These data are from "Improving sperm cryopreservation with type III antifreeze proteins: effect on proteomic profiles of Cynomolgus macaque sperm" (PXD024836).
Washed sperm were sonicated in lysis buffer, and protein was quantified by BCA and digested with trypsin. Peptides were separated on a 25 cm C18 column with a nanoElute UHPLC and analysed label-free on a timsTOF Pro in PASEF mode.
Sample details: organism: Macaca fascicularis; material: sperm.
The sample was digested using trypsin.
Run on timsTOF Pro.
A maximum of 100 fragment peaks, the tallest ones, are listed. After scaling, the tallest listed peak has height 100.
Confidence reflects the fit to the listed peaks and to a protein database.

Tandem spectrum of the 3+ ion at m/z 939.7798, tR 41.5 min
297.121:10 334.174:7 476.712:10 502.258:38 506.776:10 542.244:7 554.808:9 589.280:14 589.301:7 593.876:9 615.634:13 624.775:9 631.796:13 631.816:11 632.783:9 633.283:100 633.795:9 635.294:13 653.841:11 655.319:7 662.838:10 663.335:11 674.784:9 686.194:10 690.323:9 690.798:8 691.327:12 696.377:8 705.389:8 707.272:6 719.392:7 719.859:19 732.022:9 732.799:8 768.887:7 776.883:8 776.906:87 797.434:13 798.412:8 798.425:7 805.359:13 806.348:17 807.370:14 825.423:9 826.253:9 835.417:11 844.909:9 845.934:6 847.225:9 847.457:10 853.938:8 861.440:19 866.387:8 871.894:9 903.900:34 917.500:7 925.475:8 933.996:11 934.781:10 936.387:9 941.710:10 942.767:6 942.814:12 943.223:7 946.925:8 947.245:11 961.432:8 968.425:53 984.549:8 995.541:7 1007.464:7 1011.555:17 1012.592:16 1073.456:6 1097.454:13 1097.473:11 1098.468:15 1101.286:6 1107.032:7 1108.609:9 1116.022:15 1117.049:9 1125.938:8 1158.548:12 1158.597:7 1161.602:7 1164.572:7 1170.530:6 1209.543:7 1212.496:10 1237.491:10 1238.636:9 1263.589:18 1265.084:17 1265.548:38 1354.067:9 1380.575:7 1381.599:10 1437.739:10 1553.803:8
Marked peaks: 502.258 = y4, 589.301 = y5 +S, 805.359 = y7 +DT, 968.425 = y8 +Y, 1097.473 = y9 +E, 1265.548 = y11 +PA, 633.283 = y11²⁺, 1380.575 = y12 +D, 690.798 = y12²⁺, 903.900 = y16²⁺, 1263.589 = y23²⁺, 797.434 = b7, 1011.555 = b9 +TL, 1108.609 = b10 +P, 554.808 = b10²⁺, 662.838 = b12²⁺ +ES, 1437.739 = b13 +L, 719.392 = b13²⁺, 776.906 = b14²⁺ +D, 825.423 = b15²⁺ +P, 925.475 = b17²⁺ +AE, 1158.548 = b21²⁺, 624.775 = y11-NH3²⁺, 653.841 = b12-H2O²⁺, 542.244 = internal-PESLD, 663.335 = b12²⁺ isotope, 1098.468 = y9 isotope
Best hit: YKPSHLATLPESLDPAEYDTSPETR
Confidence in the match: almost certain, 99%
Formula: C124H189N31O44
Calculated monoisotopic mass: 2816.3505 Da
Precursor mass error: -11.7 ppm
Explained intensity: 45%
Order taken from the database: Y1-K2, P3-A7, T8-L9, E11-S12, D19-T20, P22-R25